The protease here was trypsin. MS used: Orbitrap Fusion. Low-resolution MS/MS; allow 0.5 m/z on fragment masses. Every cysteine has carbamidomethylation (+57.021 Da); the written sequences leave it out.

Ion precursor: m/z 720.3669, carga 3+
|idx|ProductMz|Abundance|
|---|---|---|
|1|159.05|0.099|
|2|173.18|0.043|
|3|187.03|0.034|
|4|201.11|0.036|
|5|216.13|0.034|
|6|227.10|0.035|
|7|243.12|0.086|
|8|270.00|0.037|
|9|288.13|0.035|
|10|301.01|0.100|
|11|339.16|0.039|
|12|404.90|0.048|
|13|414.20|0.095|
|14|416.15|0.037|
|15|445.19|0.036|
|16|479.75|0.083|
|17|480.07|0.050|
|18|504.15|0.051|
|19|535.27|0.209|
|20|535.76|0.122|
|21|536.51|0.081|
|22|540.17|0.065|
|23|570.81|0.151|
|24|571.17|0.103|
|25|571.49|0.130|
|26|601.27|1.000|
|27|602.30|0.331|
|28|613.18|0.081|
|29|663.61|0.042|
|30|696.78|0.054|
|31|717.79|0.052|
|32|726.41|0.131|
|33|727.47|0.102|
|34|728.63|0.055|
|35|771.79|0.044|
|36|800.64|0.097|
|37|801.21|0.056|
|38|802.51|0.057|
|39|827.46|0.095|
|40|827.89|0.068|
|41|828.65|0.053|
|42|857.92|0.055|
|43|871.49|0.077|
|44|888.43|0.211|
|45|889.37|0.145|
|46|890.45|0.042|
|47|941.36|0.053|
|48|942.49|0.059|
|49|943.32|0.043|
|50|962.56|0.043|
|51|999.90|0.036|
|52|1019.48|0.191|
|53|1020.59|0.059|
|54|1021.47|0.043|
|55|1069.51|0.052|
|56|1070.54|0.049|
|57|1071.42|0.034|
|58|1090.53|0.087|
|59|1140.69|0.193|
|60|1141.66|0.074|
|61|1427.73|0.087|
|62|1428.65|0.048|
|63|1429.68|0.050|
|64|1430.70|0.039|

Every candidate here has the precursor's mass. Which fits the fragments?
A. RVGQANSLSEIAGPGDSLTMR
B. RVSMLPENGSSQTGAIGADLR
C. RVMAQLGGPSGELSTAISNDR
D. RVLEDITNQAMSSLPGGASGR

RVLEDITNQAMSSLPGGASGR (D).

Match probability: 99%
Annotation: y6 504.15, y7 601.27, y10 888.43, y11 1019.48, y12 1090.53, y15^2 717.79, b5 613.18, b6 726.41, b7 827.46, b7^2 414.20, b8 941.36, b9 1069.51, b9^2 535.27, b10 1140.69, b10^2 570.81, b13-H2O 1427.73, y7^2 or y3-H2O 301.01, y7 iso1 602.30, y10 iso1 889.37, y11 iso1 1020.59, b10 iso1 1141.66